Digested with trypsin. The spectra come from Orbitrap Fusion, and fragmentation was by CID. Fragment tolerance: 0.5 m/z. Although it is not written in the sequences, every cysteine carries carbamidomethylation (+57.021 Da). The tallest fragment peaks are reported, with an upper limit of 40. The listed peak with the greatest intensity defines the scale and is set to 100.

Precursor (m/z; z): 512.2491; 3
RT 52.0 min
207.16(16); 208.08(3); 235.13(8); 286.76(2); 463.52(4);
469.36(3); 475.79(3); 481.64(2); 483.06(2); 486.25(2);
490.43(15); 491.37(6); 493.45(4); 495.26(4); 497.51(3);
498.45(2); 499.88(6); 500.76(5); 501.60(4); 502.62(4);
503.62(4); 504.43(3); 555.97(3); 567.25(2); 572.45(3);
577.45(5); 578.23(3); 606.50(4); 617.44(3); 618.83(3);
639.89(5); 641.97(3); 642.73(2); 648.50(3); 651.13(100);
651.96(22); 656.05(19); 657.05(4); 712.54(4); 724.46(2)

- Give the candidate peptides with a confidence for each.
  SFFDLEKM[Oxidation]ESASK (prob. 99%)

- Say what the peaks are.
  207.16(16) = a(2)+; 208.08(3) = unknown; 235.13(8) = b(2)+; 286.76(2) = unknown; 463.52(4) = unknown;
469.36(3) = unknown; 475.79(3) = unknown; 481.64(2) = unknown; 483.06(2) = unknown; 486.25(2) = unknown;
490.43(15) = unknown; 491.37(6) = unknown; 493.45(4) = unknown; 495.26(4) = unknown; 497.51(3) = unknown;
498.45(2) = unknown; 499.88(6) = unknown; 500.76(5) = unknown; 501.60(4) = unknown; 502.62(4) = unknown;
503.62(4) = unknown; 504.43(3) = unknown; 555.97(3) = unknown; 567.25(2) = unknown; 572.45(3) = b(9)++;
577.45(5) = y(10)++; 578.23(3) = unknown; 606.50(4) = unknown; 617.44(3) = unknown; 618.83(3) = unknown;
639.89(5) = unknown; 641.97(3) = unknown; 642.73(2) = unknown; 648.50(3) = unknown; 651.13(100) = y(11)++ or b(11)++;
651.96(22) = unknown; 656.05(19) = unknown; 657.05(4) = unknown; 712.54(4) = unknown; 724.46(2) = y(12)++

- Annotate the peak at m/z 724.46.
  The peak at m/z 724.46 is assigned to y(12)++, which represents the last 12 residues (FFDLEKMESASK), charge 2+.